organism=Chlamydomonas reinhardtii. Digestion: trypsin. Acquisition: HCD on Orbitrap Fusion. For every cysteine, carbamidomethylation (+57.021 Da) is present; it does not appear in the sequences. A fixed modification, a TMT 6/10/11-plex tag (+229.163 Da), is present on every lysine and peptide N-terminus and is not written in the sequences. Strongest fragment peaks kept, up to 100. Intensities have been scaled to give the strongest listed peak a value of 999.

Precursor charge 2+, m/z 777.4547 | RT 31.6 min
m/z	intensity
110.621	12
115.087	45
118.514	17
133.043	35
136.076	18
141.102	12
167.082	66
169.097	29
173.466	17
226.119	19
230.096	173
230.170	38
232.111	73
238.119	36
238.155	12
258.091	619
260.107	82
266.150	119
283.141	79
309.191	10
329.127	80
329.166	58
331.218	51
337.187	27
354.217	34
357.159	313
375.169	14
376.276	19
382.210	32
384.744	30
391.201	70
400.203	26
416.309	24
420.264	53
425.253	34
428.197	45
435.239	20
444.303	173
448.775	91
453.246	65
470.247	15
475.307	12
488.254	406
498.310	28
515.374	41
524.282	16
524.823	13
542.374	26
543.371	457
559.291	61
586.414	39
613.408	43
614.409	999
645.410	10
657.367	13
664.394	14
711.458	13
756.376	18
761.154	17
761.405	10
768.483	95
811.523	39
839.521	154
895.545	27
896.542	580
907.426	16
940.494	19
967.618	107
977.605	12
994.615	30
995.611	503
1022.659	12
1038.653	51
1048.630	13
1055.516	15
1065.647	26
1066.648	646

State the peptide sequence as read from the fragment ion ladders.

For the precursor at m/z 777.4547 in charge state 2+, the neutral mass is 1552.895 Da.

y-ion ladder, read starting at the C-terminus, from H2O plus a proton (19.018):
y? 391.201: +372.183 = an unresolved gap
y? 488.254: +97.053 = P
y? 559.291: +71.037 = A
y? 940.494: +381.203 = an unresolved gap
From the last y ion up to MH+: 613.41 = an unresolved gap

With a proton (1.007) as the starting point, the b ladder from the N-terminus reads:
b1 331.218: +330.211 = T with the terminal +229.16
b2 444.303: +113.085 = L/I
b3 543.371: +99.068 = V
b4 614.409: +71.038 = A
b5 711.458: +97.049 = P
b6 768.483: +57.025 = G
b7 839.521: +71.038 = A
b8 896.542: +57.021 = G
b9 995.611: +99.069 = V
b10 1066.648: +71.037 = A

So far the sequence reads TLVAPGAGVAP{372.183}, with masses in place of the unread parts. L = Leu or Ile.

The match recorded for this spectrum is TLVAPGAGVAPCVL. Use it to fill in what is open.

372.183 Da is C[+57.0215]VL, whose residues add up to 372.183.
The whole peptide comes to 1552.885 Da, against 1552.895 measured.

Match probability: 0.99
Annotation: 391.201 [y3] | 488.254 [y4] | 559.291 [y5] | 940.494 [y10] | 331.218 [b1] | 444.303 [b2] | 543.371 [b3] | 614.409 [b4] | 711.458 [b5] | 768.483 [b6] | 839.521 [b7] | 896.542 [b8] | 995.611 [b9] | 1066.648 [b10] | 470.247 [y4-18] | 977.605 [b9-18] | 1048.630 [b10-18] | 416.309 [a2] | 515.374 [a3] | 586.414 [a4] | 811.523 [a7] | 967.618 [a9] | 1038.653 [a10] | 141.102 [internal-AP-28] | 169.097 [internal-AP] | 226.119 [internal-APG] | 230.096 [internal-PC-28] | 232.111 [internal-CV-28] | 258.091 [internal-PC] | 260.107 [internal-CV] | 283.141 [internal-PGAG] | 329.127 [internal-APC] | 357.159 [internal-PCV] | 382.210 [internal-PGAGV] | 428.197 [internal-VAPC] | 453.246 [internal-PGAGVA] | 133.043 [imm. C(cam)] | 230.170 [whole tag]